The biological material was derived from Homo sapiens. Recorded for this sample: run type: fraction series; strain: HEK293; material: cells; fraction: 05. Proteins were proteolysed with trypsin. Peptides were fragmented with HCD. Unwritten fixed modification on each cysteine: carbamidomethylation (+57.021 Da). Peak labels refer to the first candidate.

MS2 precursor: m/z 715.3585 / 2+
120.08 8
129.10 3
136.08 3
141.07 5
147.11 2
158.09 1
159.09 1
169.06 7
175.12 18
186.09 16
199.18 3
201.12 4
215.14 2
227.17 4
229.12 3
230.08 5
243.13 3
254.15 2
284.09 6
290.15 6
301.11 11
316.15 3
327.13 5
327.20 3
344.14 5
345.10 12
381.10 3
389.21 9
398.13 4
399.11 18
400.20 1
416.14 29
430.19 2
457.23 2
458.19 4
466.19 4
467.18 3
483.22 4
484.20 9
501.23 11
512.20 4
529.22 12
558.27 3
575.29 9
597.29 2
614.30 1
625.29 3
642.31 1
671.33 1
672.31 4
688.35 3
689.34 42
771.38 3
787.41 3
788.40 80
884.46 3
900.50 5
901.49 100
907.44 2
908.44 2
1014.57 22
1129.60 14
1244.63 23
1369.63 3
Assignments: 175.12 is y1 +R, 290.15 is y2 +N(+0.98), 389.21 is y3 +V, 575.29 is y4 +W, 689.34 is y5 +N, 788.40 is y6 +V, 901.49 is y7 +I, 1014.57 is y8 +I, 1129.60 is y9 +D, 1244.63 is y10 +D, 186.09 is b2 +AN, 301.11 is b3 +D, 416.14 is b4 +D, 529.22 is b5 +I, 642.31 is b6 +I, 558.27 is y4-17, 672.31 is y5-17, 771.38 is y6-17, 884.46 is y7-17, 614.30 is y10-17^2+, 671.33 is y11-17^2+, 169.06 is b2-17, 284.09 is b3-17, 398.13 is b4-18, 399.11 is b4-17, 512.20 is b5-17, 158.09 is a2, 501.23 is a5, 199.18 is int II-28, 201.12 is int DI-28, 227.17 is int II, 229.12 is int DI, 230.08 is int ND, 327.20 is int IVN, 344.14 is int DDI, 345.10 is int NDD, 400.20 is int VNW, 457.23 is int DDII, 458.19 is int NDDI, 159.09 is immonium W
Best hit: ANDDIIVNWVN(+0.98)R - secure, 99%
Modified residues: deamidation on N11
Formula: C62H96N18O21
Monoisotopic mass: 1428.6997 Da
Order taken from the database: A1-N2